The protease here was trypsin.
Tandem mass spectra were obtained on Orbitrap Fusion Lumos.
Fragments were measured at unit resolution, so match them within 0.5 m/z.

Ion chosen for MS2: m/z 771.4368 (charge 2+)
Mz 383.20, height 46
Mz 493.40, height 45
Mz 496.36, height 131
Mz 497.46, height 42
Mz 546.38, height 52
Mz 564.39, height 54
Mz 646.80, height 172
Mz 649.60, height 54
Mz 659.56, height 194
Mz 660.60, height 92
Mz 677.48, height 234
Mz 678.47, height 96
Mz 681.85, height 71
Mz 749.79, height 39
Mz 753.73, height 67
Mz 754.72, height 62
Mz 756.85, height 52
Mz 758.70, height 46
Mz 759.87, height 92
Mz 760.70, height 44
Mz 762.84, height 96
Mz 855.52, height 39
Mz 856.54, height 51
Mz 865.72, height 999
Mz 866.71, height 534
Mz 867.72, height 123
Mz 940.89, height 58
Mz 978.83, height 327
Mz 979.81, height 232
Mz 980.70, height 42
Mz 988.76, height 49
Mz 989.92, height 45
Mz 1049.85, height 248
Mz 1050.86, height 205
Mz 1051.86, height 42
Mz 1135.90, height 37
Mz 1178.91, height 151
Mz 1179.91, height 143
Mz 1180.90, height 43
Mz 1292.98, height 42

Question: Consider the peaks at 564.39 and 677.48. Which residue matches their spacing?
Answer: Delta = 113.09; match: leucine or isoleucine (L/I) (residue mass 113.08).

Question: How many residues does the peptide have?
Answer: The peptide is 13 residues long.

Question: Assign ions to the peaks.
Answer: b4 at 493.40, b5-18 at 546.38, b5 at 564.39, y11(2+) at 646.80, b6-18 at 659.56, b6-18 isotope at 660.60, b6 at 677.48, b6 isotope at 678.47, precursor-18(2+) at 762.84, y7 at 865.72, y7 isotope at 866.71, y8 at 978.83, y8 isotope at 979.81, y9 at 1049.85, y9 isotope at 1050.86, b10 at 1135.90, y10 at 1178.91

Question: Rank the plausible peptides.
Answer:
  YSIEALPTFILFK (high, 99%)

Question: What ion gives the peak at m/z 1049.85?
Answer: m/z 1049.85 is identified as y9, representing the last 9 residues (ALPTFILFK), charge 1+.

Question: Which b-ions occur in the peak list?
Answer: b4, b5, b6 and b10.

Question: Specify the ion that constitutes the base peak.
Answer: Assignment for m/z 865.72: y7, i.e. the last 7 residues (PTFILFK), charge 1+.